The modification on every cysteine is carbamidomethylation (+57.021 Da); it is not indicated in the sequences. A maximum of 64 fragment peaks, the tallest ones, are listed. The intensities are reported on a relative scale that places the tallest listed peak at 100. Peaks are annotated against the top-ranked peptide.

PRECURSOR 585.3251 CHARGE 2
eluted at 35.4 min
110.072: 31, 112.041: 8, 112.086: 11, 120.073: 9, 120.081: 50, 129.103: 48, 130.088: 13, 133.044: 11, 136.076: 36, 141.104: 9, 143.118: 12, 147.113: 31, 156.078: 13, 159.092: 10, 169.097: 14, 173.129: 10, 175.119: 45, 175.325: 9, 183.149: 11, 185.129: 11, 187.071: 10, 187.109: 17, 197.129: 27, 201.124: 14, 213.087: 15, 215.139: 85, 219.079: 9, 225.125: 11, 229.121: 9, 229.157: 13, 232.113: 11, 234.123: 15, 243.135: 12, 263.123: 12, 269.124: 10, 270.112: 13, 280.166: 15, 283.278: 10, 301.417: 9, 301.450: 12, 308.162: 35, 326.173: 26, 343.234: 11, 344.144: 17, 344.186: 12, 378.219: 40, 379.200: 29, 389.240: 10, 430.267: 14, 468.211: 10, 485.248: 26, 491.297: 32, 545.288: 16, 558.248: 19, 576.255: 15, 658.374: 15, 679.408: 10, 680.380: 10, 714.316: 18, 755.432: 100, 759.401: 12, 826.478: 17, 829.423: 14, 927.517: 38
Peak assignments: y1 = 147.113, y3 = 343.234, y4 = 430.267, y5 = 545.288, y6 = 658.374, y7 = 755.432, y7++ = 378.219, y8 = 826.478, y9 = 927.517, b2 = 243.135, b3 = 344.186, y1-H2O = 129.103, y1-NH3 = 130.088, y2-NH3 = 229.157, b2-H2O = 225.125, b3-H2O = 326.173, a2 = 215.139
Suggested sequence: EITAPIDSPVK, 99%
Modified residues: none | Error: +1.4 ppm | Matched intensity: 40% | Cleavages seen: 8 of 10 | Protein match: Zgc:91849 (igsf3l, Q6DG17) | Protein positions: 558-568 | Protein's organism: Danio rerio | Measured neutral mass: 1168.636 Da

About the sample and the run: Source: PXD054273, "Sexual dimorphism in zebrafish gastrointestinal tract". The sample originates from Danio rerio. Sample conditions: material: gastrointestinal tract. The enzyme used for digestion was trypsin. Note that the data were acquired on Q Exactive HF with HCD fragmentation.